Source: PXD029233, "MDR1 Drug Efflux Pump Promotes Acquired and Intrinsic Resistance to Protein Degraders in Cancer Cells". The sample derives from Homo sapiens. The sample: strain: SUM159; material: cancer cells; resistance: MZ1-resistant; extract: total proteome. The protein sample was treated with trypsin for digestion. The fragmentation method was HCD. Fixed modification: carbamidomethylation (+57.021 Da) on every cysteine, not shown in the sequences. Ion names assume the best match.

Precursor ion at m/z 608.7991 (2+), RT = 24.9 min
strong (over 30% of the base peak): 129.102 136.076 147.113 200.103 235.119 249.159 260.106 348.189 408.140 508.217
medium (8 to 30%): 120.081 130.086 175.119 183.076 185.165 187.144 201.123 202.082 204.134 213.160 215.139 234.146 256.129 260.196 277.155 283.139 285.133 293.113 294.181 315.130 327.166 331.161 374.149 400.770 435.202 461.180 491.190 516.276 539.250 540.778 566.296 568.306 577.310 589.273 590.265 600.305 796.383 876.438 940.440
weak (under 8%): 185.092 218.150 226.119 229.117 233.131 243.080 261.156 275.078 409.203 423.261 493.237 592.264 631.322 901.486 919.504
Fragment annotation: {"y1": 147.113, "y2": 218.150, "y5": 539.250, "y8": 796.383, "y10": 940.440, "b2": 277.155, "y1-H2O": 129.102, "y1-NH3": 130.086, "y2-NH3": 201.123, "y10-CH4SO": 876.438, "a2": 249.159, "immonium Y": 136.076}
Ranking:
#1 LYGSSGISSM[+15.9949]AK [fairly confident]
Modified residues: oxidation on M10
Formula: C51H85N13O19S
Monoisotopic mass: 1215.5805 Da
Mass error: +2.6 ppm
Matched intensity: 26%
Backbone bonds with an ion: 5 of 11
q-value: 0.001
Source protein: Protocadherin Fat 1 (FAT1, Q14517)
Precursor neutral mass: 1215.584 Da
Stretches of unproven order: L1-Y2, G3-S4, S5-I7, S8-M10